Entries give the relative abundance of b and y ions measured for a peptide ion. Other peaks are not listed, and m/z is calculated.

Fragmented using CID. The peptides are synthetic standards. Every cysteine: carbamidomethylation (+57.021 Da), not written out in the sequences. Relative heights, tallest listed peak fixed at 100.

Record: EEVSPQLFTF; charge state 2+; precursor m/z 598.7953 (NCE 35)
259.09 Th, 5 = b2;
267.13 Th, 47 = y2;
358.16 Th, 10 = b3;
414.20 Th, 69 = y3;
445.19 Th, 25 = b4;
527.29 Th, 17 = y4;
542.25 Th, 7 = b5;
655.34 Th, 4 = y5;
670.30 Th, 17 = b6;
752.40 Th, 52 = y6;
783.39 Th, 100 = b7;
839.43 Th, 20 = y7;
930.46 Th, 72 = b8;
938.50 Th, 1 = y8;
1031.50 Th, 34 = b9;
1067.54 Th, 1 = y9

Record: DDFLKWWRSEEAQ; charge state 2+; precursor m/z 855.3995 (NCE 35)
347.16 Th, 1 = y3;
360.17 Th, 1 = y6++;
378.13 Th, 26 = b3;
403.20 Th, 1 = b6++;
453.21 Th, 1 = y7++;
476.20 Th, 1 = y4;
491.21 Th, 12 = b4;
496.24 Th, 1 = b7++;
546.25 Th, 1 = y8++;
563.23 Th, 2 = y5;
574.29 Th, 2 = b8++;
610.30 Th, 15 = y9++;
619.31 Th, 3 = b5;
666.84 Th, 14 = y10++;
682.33 Th, 6 = b10++;
719.33 Th, 23 = y6;
740.37 Th, 49 = y11++;
746.85 Th, 24 = b11++;
782.36 Th, 37 = b12++;
797.89 Th, 33 = y12++;
805.39 Th, 19 = b6;
905.41 Th, 55 = y7;
991.47 Th, 8 = b7;
1091.49 Th, 100 = y8;
1147.57 Th, 11 = b8;
1219.59 Th, 23 = y9;
1234.60 Th, 2 = b9;
1332.67 Th, 3 = y10;
1363.64 Th, 7 = b10;
1479.74 Th, 1 = y11;
1492.69 Th, 5 = b11;
1563.72 Th, 8 = b12

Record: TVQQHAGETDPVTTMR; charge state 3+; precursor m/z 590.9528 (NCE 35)
175.12 Th, 2 = y1;
201.12 Th, 12 = b2;
204.11 Th, 1 = y3++;
304.17 Th, 2 = y5++;
306.16 Th, 2 = y2;
329.18 Th, 2 = b3;
333.17 Th, 2 = b6++;
352.69 Th, 74 = y6++;
361.68 Th, 2 = b7++;
407.21 Th, 8 = y3;
410.21 Th, 8 = y7++;
426.20 Th, 11 = b8++;
457.24 Th, 4 = b4;
460.73 Th, 7 = y8++;
476.73 Th, 15 = b9++;
508.25 Th, 40 = y4;
525.25 Th, 26 = y9++;
534.24 Th, 78 = b10++;
553.76 Th, 5 = y10++;
582.77 Th, 28 = b11++;
607.32 Th, 11 = y5;
632.30 Th, 14 = b12++;
657.81 Th, 6 = y12++;
665.34 Th, 4 = b6;
682.83 Th, 4 = b13++;
704.38 Th, 97 = y6;
721.84 Th, 7 = y13++;
722.36 Th, 9 = b7;
733.35 Th, 2 = b14++;
785.87 Th, 100 = y14++;
798.87 Th, 3 = b15++;
819.40 Th, 15 = y7;
835.40 Th, 3 = y15++;
851.40 Th, 9 = b8;
920.45 Th, 6 = y8;
952.45 Th, 5 = b9;
1049.49 Th, 4 = y9;
1067.48 Th, 32 = b10;
1106.51 Th, 1 = y10;
1164.53 Th, 1 = b11;
1177.55 Th, 1 = y11;
1263.60 Th, 1 = b12;
1314.61 Th, 1 = y12

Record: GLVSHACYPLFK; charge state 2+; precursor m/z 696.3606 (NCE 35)
270.18 Th, 4 = b3;
294.18 Th, 19 = y2;
357.21 Th, 4 = b4;
363.17 Th, 1 = b7++;
407.27 Th, 5 = y3;
414.21 Th, 1 = y6++;
444.71 Th, 1 = b8++;
493.23 Th, 8 = b9++;
494.27 Th, 20 = b5;
504.32 Th, 56 = y4;
518.26 Th, 56 = y8++;
549.77 Th, 5 = b10++;
561.77 Th, 92 = y9++;
565.31 Th, 27 = b6;
611.31 Th, 62 = y10++;
623.31 Th, 5 = b11++;
667.38 Th, 26 = y5;
667.85 Th, 26 = y11++;
725.34 Th, 16 = b7;
827.41 Th, 54 = y6;
888.40 Th, 46 = b8;
898.45 Th, 100 = y7;
985.46 Th, 3 = b9;
1035.51 Th, 38 = y8;
1098.54 Th, 35 = b10;
1122.54 Th, 46 = y9;
1221.61 Th, 4 = y10;
1245.61 Th, 25 = b11

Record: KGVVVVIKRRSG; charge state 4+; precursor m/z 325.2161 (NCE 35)
143.10 Th, 1 = b3++;
186.12 Th, 1 = b2;
192.63 Th, 1 = b4++;
238.14 Th, 1 = y4++;
239.49 Th, 2 = y6+++;
242.17 Th, 1 = b5++;
272.51 Th, 15 = y7+++;
285.19 Th, 6 = b3;
291.70 Th, 1 = b6++;
302.19 Th, 5 = y5++;
305.53 Th, 14 = y8+++;
319.17 Th, 1 = y3;
327.23 Th, 1 = b9+++;
338.56 Th, 2 = y9+++;
358.73 Th, 57 = y6++;
371.58 Th, 1 = y10+++;
384.26 Th, 22 = b4;
390.59 Th, 17 = y11+++;
408.26 Th, 100 = y7++;
408.28 Th, 100 = b11+++;
412.29 Th, 1 = b8++;
457.80 Th, 37 = y8++;
475.27 Th, 1 = y4;
483.33 Th, 6 = b5;
507.33 Th, 14 = y9++;
556.87 Th, 1 = y10++;
568.39 Th, 1 = b10++;
582.40 Th, 1 = b6

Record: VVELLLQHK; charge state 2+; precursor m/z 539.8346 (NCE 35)
199.14 Th, 27 = b2;
263.16 Th, 1 = y4++;
284.17 Th, 11 = y2;
319.70 Th, 1 = y5++;
328.19 Th, 26 = b3;
376.24 Th, 5 = y6++;
412.23 Th, 16 = y3;
440.77 Th, 76 = y7++;
441.27 Th, 76 = b4;
466.78 Th, 1 = b8++;
490.30 Th, 42 = y8++;
525.31 Th, 65 = y4;
554.35 Th, 16 = b5;
638.40 Th, 60 = y5;
667.44 Th, 11 = b6;
751.48 Th, 52 = y6;
795.50 Th, 5 = b7;
880.53 Th, 100 = y7;
932.56 Th, 13 = b8;
979.59 Th, 3 = y8

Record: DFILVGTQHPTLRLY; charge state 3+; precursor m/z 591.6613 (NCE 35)
182.08 Th, 1 = y1;
226.14 Th, 1 = y3++;
263.10 Th, 17 = b2;
295.17 Th, 1 = y2;
333.20 Th, 1 = y5++;
376.19 Th, 23 = b3;
381.73 Th, 1 = y6++;
450.26 Th, 5 = y7++;
451.27 Th, 1 = y3;
489.27 Th, 26 = b4;
506.27 Th, 2 = b9++;
514.29 Th, 3 = y8++;
564.81 Th, 10 = y9++;
593.32 Th, 1 = y10++;
605.32 Th, 1 = b11++;
642.86 Th, 46 = y11++;
645.36 Th, 4 = b6;
661.86 Th, 1 = b12++;
665.40 Th, 1 = y5;
699.40 Th, 100 = y12++;
746.41 Th, 3 = b7;
755.94 Th, 67 = y13++;
762.45 Th, 18 = y6;
796.45 Th, 1 = b14++;
829.47 Th, 1 = y14++;
874.47 Th, 1 = b8;
899.51 Th, 3 = y7;
1011.53 Th, 1 = b9;
1027.57 Th, 1 = y8;
1185.64 Th, 1 = y10

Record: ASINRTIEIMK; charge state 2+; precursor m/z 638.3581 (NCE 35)
272.16 Th, 3 = b3;
278.15 Th, 31 = y2;
317.19 Th, 1 = y5++;
322.18 Th, 1 = b6++;
386.20 Th, 2 = b4;
391.24 Th, 32 = y3;
443.24 Th, 12 = b8++;
445.76 Th, 3 = y7++;
499.79 Th, 11 = b9++;
520.28 Th, 17 = y4;
542.30 Th, 12 = b5;
559.32 Th, 12 = y9++;
565.31 Th, 11 = b10++;
602.84 Th, 14 = y10++;
633.36 Th, 3 = y5;
643.35 Th, 2 = b6;
734.41 Th, 50 = y6;
756.44 Th, 17 = b7;
885.48 Th, 97 = b8;
890.51 Th, 4 = y7;
998.56 Th, 100 = b9;
1004.56 Th, 6 = y8;
1117.64 Th, 2 = y9;
1129.60 Th, 70 = b10;
1204.67 Th, 1 = y10

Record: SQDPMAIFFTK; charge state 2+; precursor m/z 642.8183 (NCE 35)
216.10 Th, 19 = b2;
248.16 Th, 3 = y2;
328.19 Th, 1 = y5++;
331.12 Th, 33 = b3;
363.71 Th, 1 = y6++;
395.23 Th, 9 = y3;
428.18 Th, 1 = b4;
429.23 Th, 1 = y7++;
477.76 Th, 4 = y8++;
535.27 Th, 10 = y9++;
542.30 Th, 44 = y4;
559.22 Th, 3 = b5;
599.30 Th, 3 = y10++;
630.26 Th, 8 = b6;
655.38 Th, 9 = y5;
726.42 Th, 9 = y6;
743.34 Th, 32 = b7;
857.46 Th, 4 = y7;
890.41 Th, 8 = b8;
954.51 Th, 94 = y8;
1037.48 Th, 5 = b9;
1069.54 Th, 100 = y9;
1138.52 Th, 3 = b10;
1197.60 Th, 1 = y10